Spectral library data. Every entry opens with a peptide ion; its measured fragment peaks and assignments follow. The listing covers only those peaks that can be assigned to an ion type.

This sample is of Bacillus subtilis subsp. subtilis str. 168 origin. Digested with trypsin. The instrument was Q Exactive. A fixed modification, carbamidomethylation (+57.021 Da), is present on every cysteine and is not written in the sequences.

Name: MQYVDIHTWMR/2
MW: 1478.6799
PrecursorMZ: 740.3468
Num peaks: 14
101.072 103 Imm-Q
104.053 553 Imm-M
110.072 547 Imm-H
136.076 999 Imm-Y
175.120 367 y1
243.080 110 b2-NH3
260.107 764 b2
423.169 160 b3
593.288 139 y4
730.338 233 y5
843.427 327 y6
958.451 376 y7
1057.509 122 y8
1220.588 347 y9
Estimated confidence: 0.99

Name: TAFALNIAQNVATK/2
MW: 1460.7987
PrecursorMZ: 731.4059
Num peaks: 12
101.071 188 Imm-Q
120.081 999 Imm-F
129.102 319 y1-H2O
145.098 196 a2
173.092 391 b2
248.161 111 y2
319.197 208 y3
320.161 501 b3
391.195 438 b4
601.296 137 b6-NH3
844.490 214 y8
958.531 429 y9
Estimated confidence: 0.99

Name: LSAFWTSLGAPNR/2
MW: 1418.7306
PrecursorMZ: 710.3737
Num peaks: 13
112.087 87 Imm-R-NH3
120.081 999 Imm-F
159.092 303 Imm-W
173.129 70 a2
183.113 155 b2-H2O
201.124 153 b2
254.148 454 b3-H2O
386.215 156 y3
514.274 231 y5
714.386 225 y7
815.435 330 y8
1001.521 144 y9
1148.589 103 y10
Estimated confidence: 0.99